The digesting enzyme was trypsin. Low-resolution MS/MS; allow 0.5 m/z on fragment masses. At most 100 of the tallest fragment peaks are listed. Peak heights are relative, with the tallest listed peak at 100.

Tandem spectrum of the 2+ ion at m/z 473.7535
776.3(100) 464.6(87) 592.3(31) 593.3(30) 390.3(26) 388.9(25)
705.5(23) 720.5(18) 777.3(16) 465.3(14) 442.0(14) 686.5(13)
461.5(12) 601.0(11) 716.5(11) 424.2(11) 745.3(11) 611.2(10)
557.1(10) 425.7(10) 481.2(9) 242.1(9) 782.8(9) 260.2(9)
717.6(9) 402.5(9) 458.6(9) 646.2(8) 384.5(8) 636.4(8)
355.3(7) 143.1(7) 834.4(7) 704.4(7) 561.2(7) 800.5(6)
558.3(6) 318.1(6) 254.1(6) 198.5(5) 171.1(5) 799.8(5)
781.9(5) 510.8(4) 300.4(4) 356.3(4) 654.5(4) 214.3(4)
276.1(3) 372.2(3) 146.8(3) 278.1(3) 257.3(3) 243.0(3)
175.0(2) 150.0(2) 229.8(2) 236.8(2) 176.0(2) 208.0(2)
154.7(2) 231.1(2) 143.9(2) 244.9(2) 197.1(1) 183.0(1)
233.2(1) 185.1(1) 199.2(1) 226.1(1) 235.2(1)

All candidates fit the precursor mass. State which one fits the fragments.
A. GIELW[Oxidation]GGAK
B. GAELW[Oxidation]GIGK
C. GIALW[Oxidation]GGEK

GIALW[Oxidation]GGEK (C).

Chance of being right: 0.90
Fragment assignments:
| m/z | ion |
|---|---|
| 143.1 | a2 |
| 171.1 | b2 |
| 242.1 | b3 |
| 276.1 | y2 |
| 355.3 | b4 |
| 372.2 | y4-H2O |
| 388.9 | y7^2+ |
| 390.3 | y4 |
| 464.6 | prec-H2O^2+ |
| 592.3 | y5 |
| 705.5 | y6 |
| 776.3 | y7 |
| 777.3 | y7 13C |
| 800.5 | b8 |